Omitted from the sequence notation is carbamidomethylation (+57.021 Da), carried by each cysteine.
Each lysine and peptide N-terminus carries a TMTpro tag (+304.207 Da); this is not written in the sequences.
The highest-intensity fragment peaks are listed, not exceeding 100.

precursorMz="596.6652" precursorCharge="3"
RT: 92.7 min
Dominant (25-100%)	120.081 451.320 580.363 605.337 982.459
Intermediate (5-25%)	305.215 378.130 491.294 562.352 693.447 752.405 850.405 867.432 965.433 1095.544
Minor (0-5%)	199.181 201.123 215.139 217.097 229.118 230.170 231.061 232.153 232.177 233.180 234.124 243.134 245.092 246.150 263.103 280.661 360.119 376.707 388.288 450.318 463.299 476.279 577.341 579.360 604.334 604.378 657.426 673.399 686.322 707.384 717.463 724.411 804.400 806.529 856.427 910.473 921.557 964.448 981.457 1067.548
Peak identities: 982.459 -> b5+, 580.363 -> y2+, 605.337 -> b2+, 451.320 -> y1+, 120.081 -> imm. F, 693.447 -> y3+, 491.294 -> b1+, 1095.544 -> b6+, 562.352 -> y2-H2O+, 867.432 -> b4+, 752.405 -> b3+, 305.215 -> cleaved tag, 965.433 -> b5-NH3+, 378.130 -> internal-FDD, 850.405 -> b4-NH3+, 463.299 -> a1+, 263.103 -> internal-FD, 1067.548 -> a6+, 215.139 -> internal-LE-CO, 724.411 -> a3+, 201.123 -> internal-DL-CO, 243.134 -> internal-LE, 577.341 -> a2+, 231.061 -> internal-DD, 964.448 -> b5-H2O+, 806.529 -> y4+, 921.557 -> y5+, 229.118 -> internal-DL
Top hit: WNFDDLLEK
Probability: 99%
Elemental formula: C71[13C]14H128N14[15N]4O23
Monoisotopic mass: 1786.9751 Da
Backbone bonds with an ion: 8 of 8
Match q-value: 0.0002
Taxon: Rattus norvegicus
Order not fixed by the main ion series: none

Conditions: Derived from Rattus norvegicus. The sample: material: hippocampus; time: aged (70 weeks old at start); tmt mix: ethanol gavage and water gavage rats; fraction: 7. Proteins were cut into peptides with trypsin. What were the spectra measured on? Q Exactive HF.